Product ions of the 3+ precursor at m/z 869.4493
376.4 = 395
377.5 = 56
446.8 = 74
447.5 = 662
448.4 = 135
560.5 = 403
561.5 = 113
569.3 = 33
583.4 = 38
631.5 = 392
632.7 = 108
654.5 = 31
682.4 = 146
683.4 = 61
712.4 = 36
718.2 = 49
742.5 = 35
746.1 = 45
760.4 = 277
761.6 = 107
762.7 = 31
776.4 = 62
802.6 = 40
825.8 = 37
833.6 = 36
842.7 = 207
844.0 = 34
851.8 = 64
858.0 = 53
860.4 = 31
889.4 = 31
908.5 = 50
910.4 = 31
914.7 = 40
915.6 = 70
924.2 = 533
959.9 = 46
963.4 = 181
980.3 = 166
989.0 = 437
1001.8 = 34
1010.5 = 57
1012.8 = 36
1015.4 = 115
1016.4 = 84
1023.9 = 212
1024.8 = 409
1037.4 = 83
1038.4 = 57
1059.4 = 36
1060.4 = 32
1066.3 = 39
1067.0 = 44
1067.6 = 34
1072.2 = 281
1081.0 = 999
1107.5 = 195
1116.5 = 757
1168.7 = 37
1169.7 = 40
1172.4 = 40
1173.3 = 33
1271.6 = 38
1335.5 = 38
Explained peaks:
1081.0	b18++
1116.5	b19++
447.5	y2
924.2	b15++
560.5	y3
376.4	y1
631.5	y4
760.4	y5
1023.9	b17++
842.7	b14++
1107.5	b19-H2O++ or b19-NH3++
963.4	y14++
682.4	b6
448.4	y2 13C
1015.4	b17-H2O++ or b17-NH3++
561.5	y3 13C
632.7	y4 13C
761.6	y5 13C
1037.4	y7
683.4	b6 13C
1038.4	y7 13C
377.5	y1 13C
908.5	b8
718.2	y10++
914.7	y13++
583.4	b5
1012.8	y15++
742.5	y5-H2O
Peptide: LRPTDVPETYYSFNYEALAK[TMT6plex]
Match probability: 0.99
Runners-up: none in contention
PTMs: a TMT 6/10/11-plex tag on K20; Calculated monoisotopic mass: 2605.3267 Da; Matched intensity: 71%; Backbone bonds with an ion: 12 of 19; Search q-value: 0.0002; Source protein: Ectonucleotide pyrophosphatase/phosphodiesterase family member 1 (Enpp1, P06802); Position in protein: 439-458; Protein's organism: Mus musculus; Observed mass: 2605.326 Da; Stretches of unproven order: L1-D5, T9-Y10, Y11-F13

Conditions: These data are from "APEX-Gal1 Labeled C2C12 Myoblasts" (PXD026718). Derived from Mus musculus. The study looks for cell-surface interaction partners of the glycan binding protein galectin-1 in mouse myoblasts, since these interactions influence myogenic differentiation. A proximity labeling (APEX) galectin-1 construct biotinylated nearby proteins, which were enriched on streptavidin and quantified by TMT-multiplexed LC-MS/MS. The sample: strain: C2C12; material: myoblast cells; treatment: APEX-galectin-1 proximity labeling; extract: streptavidin enrichment of biotinylated proteins. Proteins were cut into peptides with trypsin. Peptides were fragmented with CID and the spectra were recorded on Orbitrap Fusion. The fragment scans are low resolution (about ±0.5 m/z).